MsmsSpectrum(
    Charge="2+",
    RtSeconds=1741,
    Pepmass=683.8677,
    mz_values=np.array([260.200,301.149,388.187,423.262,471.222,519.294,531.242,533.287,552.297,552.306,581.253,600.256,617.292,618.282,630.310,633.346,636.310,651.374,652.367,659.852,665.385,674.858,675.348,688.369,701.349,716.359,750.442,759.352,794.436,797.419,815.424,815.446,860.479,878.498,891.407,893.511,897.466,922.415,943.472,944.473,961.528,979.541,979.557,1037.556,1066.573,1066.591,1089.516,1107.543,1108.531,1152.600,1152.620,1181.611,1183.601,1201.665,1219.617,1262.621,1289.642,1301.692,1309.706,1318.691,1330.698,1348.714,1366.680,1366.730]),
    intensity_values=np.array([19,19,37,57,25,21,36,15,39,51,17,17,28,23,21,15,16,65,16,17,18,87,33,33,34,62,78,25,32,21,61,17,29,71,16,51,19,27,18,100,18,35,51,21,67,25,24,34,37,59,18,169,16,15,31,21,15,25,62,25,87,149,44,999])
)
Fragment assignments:
260.200  y2
301.149  b3
388.187  b4
423.262  y3
471.222  b5-H2O
552.306  y4
600.256  b6-NH3
617.292  b6
651.374  y5
674.858  prec-H2O^2+
675.348  prec-NH3^2+
688.369  a7
716.359  b7
750.442  y6
797.419  b8-H2O
815.424  b8
860.479  y7-H2O
878.498  y7
944.473  b9
961.528  y8-H2O
979.541  y8
1066.573  y9
1089.516  b10-H2O
1107.543  b10
1181.611  y10
1309.706  y11
1366.730  prec
Call: GKDSTQVVEYLK - firm, 99%
PTMs: none; Calculated monoisotopic mass: 1365.7140 Da; Precursor error: +5.0 ppm; Explained intensity: 67%; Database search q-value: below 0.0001; Precursor neutral mass: 1365.721 Da

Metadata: The sample material stems from Chryseobacterium nematophagum. Sample conditions: material: culture supernatant (secreted proteins); time: overnight culture; extract: TCA precipitation. The digestion used trypsin. Run on timsTOF HT.